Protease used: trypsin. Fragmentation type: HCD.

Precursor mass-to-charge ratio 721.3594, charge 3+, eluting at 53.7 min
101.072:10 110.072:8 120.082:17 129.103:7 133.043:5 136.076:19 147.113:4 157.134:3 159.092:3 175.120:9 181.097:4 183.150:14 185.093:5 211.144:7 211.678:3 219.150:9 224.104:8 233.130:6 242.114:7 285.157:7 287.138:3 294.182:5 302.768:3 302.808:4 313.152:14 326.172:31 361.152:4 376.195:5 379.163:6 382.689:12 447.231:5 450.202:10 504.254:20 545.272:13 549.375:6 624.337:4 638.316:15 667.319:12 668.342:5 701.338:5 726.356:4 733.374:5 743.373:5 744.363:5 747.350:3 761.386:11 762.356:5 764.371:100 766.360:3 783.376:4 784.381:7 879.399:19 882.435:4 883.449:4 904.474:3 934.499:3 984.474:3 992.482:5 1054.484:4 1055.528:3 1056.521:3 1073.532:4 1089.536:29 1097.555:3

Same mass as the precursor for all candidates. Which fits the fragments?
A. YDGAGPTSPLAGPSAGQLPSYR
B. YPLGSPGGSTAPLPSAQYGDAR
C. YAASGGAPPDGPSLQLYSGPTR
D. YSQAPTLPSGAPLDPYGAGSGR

Selected: D, YSQAPTLPSGAPLDPYGAGSGR. b and y ions matched in the spectrum: 1 for A, 2 for B, 2 for C and 16 for D.

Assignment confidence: near certain, 99%
Annotated peaks:
y8	764.371
PLD internal	326.172
y11	1089.536
y6	504.254
y9	879.399
imm. Y	136.076
LP-CO internal	183.150
PSGA internal	313.152
y11 2+	545.272
y8 2+	382.689
y7	667.319
b7	761.386
imm. Q	101.072
b4	450.202
y1	175.120
PSG-H2O internal	224.104
LP internal	211.144
PSG internal	242.114
b3	379.163
y4	376.195
y10	992.482
y5	447.231
b7-NH3	744.363
b7-H2O	743.373
y15 2+	701.338
PS internal	185.093
b3-H2O	361.152
y19-H2O 2+	883.449
b11	1073.532
b11-H2O	1055.528
SQA internal	287.138
b10-H2O	984.474
y8-NH3	747.350